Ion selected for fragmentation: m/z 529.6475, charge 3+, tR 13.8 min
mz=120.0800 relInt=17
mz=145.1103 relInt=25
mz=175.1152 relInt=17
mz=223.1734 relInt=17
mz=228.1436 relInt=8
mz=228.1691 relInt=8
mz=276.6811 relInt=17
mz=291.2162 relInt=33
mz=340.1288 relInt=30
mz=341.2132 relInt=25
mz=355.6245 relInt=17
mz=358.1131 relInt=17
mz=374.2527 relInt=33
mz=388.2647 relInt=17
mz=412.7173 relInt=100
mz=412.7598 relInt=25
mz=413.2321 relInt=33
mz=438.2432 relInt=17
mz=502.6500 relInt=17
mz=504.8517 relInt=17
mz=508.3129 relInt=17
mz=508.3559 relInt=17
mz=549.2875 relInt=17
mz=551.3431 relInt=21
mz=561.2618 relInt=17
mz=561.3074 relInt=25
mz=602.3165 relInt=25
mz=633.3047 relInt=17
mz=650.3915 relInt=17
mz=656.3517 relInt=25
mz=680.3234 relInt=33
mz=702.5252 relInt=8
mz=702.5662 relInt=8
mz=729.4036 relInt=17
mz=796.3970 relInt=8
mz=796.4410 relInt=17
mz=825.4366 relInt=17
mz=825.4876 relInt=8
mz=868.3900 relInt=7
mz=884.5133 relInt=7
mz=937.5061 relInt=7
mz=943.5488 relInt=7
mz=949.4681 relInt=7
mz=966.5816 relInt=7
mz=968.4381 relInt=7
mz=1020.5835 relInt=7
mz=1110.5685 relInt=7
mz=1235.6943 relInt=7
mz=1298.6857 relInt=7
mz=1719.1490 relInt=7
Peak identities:
- 291.2162: y1 +K[iTRAQ4plex]
- 438.2432: y2 +M[Oxidation]
- 650.3915: y4 +VL
- 412.7173: b4^2+
- 937.5061: b5 +I
- 943.5488: y7-CH4SO
Putative IDs:
- [iTRAQ4plex]-YK[iTRAQ4plex]EDIVLM[Oxidation]K[iTRAQ4plex] [98%]
Calculated monoisotopic mass: 1585.9115 Da
Precursor error: +5.8 ppm
Share of listed intensity explained: 20%
Cleavages seen: 4 of 8
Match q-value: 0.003
Measured neutral mass: 1585.921 Da
Order taken from the database: Y1-D4, V6-L7

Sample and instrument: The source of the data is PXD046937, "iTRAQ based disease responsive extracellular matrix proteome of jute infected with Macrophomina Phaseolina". The sample analysed here came from Corchorus olitorius. Enzyme used for proteolysis: trypsin. Instrument: TripleTOF 6600.